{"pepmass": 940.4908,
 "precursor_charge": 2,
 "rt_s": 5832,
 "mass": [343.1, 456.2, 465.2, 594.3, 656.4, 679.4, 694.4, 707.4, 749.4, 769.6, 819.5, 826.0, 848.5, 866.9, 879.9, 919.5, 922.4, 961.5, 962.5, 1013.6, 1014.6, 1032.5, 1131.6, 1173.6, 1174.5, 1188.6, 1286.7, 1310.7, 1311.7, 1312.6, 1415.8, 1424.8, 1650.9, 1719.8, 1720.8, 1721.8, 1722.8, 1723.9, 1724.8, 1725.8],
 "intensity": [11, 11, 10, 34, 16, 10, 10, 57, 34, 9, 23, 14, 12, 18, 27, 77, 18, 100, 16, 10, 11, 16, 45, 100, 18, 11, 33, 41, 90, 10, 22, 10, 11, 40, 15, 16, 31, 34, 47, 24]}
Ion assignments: 749.4 = y6, 848.5 = y7, 961.5 = y8, 1173.6 = y10, 1286.7 = y11, 1415.8 = y12, 465.2 = b1, 594.3 = b2, 707.4 = b3, 919.5 = b5, 1032.5 = b6, 1131.6 = b7, 1188.6 = b8, 343.1 = y2-H2O, 1014.6 = b6-H2O, 679.4 = a3, 962.5 = y8+i, 1174.5 = y10+i
Matches: {"(tmtpro)-C(cam)ELPDLVGPFSWR": "very strong, 99%"}
Elemental formula: C80[13C]7H131N19[15N]2O23S
Error: +2.5 ppm
Explained intensity: 54%
From protein: Uncharacterized protein (KY5_6372, A0A291QHV7)
Measured neutral mass: 1878.967 Da
Residues the ladder does not order: P4-D5, P9-R13

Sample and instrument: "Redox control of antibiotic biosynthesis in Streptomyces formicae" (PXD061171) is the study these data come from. The material is from Streptomyces formicae. Recorded for this sample: material: whole-cell biomass; medium: SFM agar; time: 5 days growth. The protease used was trypsin. MS/MS on Orbitrap Eclipse, fragmentation by CID. Fragment m/z values are accurate only to about 0.5.